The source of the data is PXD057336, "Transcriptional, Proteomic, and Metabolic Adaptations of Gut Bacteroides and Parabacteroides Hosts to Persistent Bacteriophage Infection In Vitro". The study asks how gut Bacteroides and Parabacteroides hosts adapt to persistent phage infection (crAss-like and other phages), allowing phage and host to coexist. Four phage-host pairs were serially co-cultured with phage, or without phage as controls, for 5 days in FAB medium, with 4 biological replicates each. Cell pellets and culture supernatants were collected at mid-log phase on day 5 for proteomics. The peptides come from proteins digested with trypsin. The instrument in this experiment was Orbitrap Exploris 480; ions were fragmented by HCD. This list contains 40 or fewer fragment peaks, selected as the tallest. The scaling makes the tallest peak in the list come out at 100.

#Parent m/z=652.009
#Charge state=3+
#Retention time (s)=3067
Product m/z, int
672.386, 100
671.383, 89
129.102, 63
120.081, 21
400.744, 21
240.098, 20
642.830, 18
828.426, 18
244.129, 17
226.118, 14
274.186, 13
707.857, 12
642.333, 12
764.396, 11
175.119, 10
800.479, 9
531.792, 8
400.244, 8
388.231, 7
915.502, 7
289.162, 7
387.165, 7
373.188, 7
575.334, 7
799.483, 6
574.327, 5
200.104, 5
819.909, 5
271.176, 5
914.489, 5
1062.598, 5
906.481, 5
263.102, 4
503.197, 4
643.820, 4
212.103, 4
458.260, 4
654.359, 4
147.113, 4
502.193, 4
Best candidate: AAGVQITSNNRPGELGDVR
Conf.: 90%
PTMs: none | Elemental formula: C80H136N28O29 | Monoisotopic mass: 1953.0028 Da | Share of listed intensity explained: 14% | Bonds covered: 7 of 18 | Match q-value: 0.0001 | Measured neutral mass: 1953.005 Da | Order not shown by the fragments: T7-D17
Fragment assignments:
- y15++, 828.426
- y2+, 274.186
- y13++, 707.857
- y14++, 764.396
- y1+, 175.119
- b3+, 200.104
- y15-NH3++, 819.909
- y17++, 906.481